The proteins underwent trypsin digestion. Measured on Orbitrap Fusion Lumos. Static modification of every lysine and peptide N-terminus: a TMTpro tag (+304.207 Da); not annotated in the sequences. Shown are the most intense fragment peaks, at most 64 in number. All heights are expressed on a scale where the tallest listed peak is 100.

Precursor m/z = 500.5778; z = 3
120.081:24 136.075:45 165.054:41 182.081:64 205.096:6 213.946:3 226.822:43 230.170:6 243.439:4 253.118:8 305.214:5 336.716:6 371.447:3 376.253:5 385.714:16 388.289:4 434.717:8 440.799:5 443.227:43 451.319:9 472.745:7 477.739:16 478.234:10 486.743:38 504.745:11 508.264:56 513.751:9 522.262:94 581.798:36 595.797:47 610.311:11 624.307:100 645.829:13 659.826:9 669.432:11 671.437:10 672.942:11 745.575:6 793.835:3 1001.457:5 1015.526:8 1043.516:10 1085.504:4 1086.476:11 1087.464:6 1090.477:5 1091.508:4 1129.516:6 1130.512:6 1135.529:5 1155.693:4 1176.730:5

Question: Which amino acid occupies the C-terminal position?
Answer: Tyrosine, i.e. Y.

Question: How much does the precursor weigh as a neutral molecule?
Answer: Neutral mass: 1498.712 Da; formula: (m/z − 1.00728) × 3.

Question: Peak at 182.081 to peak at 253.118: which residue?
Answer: Gap of 71.037 observed, consistent with residue mass 71.037 for alanine (A).

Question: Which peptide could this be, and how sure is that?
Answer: RHGDDSAFGAY (0.99)

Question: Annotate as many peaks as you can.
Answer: 120.081 -> immonium F, 136.075 -> immonium Y, 182.081 -> y1+, 205.096 -> int FG, 253.118 -> y2+, 305.214 -> whole tag, 385.714 -> b4++, 434.717 -> b5-NH3++, 443.227 -> b5++, 477.739 -> b6-H2O++, 478.234 -> b6-NH3++, 486.743 -> b6++, 513.751 -> b7-NH3++, 522.262 -> b7++, 595.797 -> b8++, 624.307 -> b9++, 659.826 -> b10++, 1015.526 -> a7+, 1043.516 -> b7+

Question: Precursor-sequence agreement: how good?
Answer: The calculated m/z is 500.5781, so the error is -0.6 ppm.

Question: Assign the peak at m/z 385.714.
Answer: The signal at m/z 385.714 is annotated b4++: the first 4 residues (RHGD), charge 2+.

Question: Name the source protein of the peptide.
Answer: Major outer membrane protein (Bd0427, Q6MQN4), residues 75 to 85.